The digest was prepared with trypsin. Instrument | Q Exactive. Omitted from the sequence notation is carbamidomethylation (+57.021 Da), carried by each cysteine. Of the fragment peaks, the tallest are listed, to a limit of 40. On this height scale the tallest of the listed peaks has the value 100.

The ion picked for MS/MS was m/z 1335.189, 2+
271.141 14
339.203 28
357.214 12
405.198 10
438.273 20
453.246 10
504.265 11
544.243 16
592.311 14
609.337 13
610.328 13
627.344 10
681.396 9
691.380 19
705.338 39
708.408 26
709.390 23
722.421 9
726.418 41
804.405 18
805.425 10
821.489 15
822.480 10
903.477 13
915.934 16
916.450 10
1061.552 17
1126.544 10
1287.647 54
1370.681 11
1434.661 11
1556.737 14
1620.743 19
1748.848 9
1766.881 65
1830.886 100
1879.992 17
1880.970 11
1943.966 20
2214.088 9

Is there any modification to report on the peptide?
Yes - oxidation on M14.

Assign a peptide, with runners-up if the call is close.
#1 AALTVGNVLPLGEM[Oxidation]PEGTVVSNVEEK (almost certain, 99%)

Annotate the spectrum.
y3 at 405.198 | y4 at 504.265 | y6 at 705.338 | y7 at 804.405 | y8 at 903.477 | y10 at 1061.552 | y12 at 1287.647 | y13 at 1434.661 | y15 at 1620.743 | y17 at 1830.886 | y17++ at 915.934 | y18 at 1943.966 | y21 at 2214.088 | b4 at 357.214 | b7 at 627.344 | b8 at 726.418 | b18 at 1766.881 | y13-CH4SO at 1370.681 | y15-CH4SO at 1556.737 | b4-H2O at 339.203 | b5-H2O at 438.273 | b7-H2O at 609.337 | b7-NH3 at 610.328 | b8-H2O at 708.408 | b8-NH3 at 709.390 | b9-H2O at 821.489 | b9-NH3 at 822.480 | internal-VGN at 271.141 | internal-PLGEM[Oxidation] at 544.243

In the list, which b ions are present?
b4, b7, b8 and b18.

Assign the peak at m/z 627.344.
Peak at m/z 627.344, assigned b7: the first 7 residues (AALTVGN), charge 1+.

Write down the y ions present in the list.
y3, y4, y6, y7, y8, y10, y12, y13, y15, y17, y18 and y21.